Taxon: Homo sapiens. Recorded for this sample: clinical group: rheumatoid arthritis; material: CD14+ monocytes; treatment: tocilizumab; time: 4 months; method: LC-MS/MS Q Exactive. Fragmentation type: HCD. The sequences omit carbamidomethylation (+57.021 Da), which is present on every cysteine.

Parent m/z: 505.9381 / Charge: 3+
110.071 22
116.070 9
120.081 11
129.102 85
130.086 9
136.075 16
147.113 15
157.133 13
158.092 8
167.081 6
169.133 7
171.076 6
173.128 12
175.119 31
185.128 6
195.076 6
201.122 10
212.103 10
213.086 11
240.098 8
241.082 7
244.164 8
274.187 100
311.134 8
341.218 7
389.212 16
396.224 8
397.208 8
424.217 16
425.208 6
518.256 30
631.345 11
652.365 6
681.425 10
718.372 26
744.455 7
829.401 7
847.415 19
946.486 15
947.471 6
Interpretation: QEAIKVESIEDVR, near certain
Modified residues: none
Formula: C64H110N18O24
Calculated mass: 1514.7940 Da
Intensity explained: 53%
Bonds covered: 8 of 12
Protein match: CD302 antigen (CD302, Q8IX05)
Taxon: Homo sapiens
Observed mass: 1514.792 Da
Residues whose order the peaks leave open: Q1-K5
Labelled peaks: 157.133 -> int AI-CO | 158.092 -> y1-NH3 | 173.128 -> int SI-CO | 175.119 -> y1 | 185.128 -> int AI | 201.122 -> int SI | 240.098 -> b2-H2O | 241.082 -> b2-NH3 | 274.187 -> y2 | 311.134 -> b3-H2O | 389.212 -> y3 | 518.256 -> y4 | 631.345 -> y5 | 652.365 -> b6-NH3 | 718.372 -> y6 | 829.401 -> y7-H2O | 847.415 -> y7 | 946.486 -> y8